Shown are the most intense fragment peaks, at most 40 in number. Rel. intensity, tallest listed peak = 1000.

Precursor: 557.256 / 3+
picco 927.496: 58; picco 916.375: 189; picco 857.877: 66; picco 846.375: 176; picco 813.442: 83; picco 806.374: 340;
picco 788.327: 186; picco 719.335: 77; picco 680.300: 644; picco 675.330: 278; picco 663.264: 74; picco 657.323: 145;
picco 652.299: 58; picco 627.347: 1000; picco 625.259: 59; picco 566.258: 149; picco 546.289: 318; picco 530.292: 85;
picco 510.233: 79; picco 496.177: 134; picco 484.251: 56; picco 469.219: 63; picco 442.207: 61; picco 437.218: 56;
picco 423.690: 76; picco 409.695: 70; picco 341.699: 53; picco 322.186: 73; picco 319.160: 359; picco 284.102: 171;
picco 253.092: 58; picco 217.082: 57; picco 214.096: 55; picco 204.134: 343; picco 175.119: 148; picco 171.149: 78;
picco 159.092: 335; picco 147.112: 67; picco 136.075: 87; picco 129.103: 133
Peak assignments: y1 147.11, y2 204.13, y3 319.16, y6 546.29, y7 675.33, y8 806.37, b3 322.19, b4 437.22, b5 566.26, b6 680.30, y1-H2O 129.10, y7-H2O 657.32, b6-NH3 663.26, b8-H2O 846.38, b8-H2O^2 423.69, HD internal 253.09, HDEN internal 496.18
ID: AIHDENPSMEGGIN[Deamidated]GK - 98%
Modified residues: deamidation on N14 | Elemental formula: C68H108N20O27S | Bonds covered: 10 of 15 | Species: Mus musculus | Residues the ladder does not order: A1-H3, P7-S8, G11-I13

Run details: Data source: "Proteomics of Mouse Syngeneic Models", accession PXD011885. Organism(s): Mus musculus. The sample: strain: LLCsr; tumor type: lung cancer; extract: membrane-enriched fraction. The enzyme used for digestion was trypsin. Precursors were fragmented using HCD; instrument: Q Exactive.